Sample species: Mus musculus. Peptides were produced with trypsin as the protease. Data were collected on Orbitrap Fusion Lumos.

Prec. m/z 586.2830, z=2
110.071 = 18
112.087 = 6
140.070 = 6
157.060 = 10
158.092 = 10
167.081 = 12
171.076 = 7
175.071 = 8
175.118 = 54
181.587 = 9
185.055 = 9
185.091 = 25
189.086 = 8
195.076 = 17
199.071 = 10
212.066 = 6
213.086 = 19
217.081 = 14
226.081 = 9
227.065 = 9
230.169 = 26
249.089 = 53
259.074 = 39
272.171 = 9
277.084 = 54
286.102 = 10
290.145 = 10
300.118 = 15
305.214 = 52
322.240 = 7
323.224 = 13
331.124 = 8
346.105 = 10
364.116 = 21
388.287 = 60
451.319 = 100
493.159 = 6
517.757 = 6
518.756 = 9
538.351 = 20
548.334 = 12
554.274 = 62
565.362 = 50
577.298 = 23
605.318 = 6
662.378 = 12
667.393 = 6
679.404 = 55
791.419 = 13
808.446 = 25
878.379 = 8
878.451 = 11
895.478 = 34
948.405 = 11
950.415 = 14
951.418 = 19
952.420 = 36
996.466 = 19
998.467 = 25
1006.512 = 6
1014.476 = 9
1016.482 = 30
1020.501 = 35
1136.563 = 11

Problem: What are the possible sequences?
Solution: M[Oxidation]ESENNK[TMTpro] [99%]

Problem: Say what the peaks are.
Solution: 451.319 [y1], 679.404 [y3], 277.084 [b2], 249.089 [a2], 305.214 [whole tag], 565.362 [y2], 259.074 [b2-H2O], 895.478 [y5], 808.446 [y4], 364.116 [b3], 213.086 [b2-CH4SO], 300.118 [b3-CH4SO], 791.419 [y4-NH3], 662.378 [y3-NH3], 548.334 [y2-NH3], 878.451 [y5-NH3], 346.105 [b3-H2O], 331.124 [int(SEN)], 493.159 [b4], 1006.512 [y6-H2O]

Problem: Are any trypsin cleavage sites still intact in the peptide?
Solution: None present.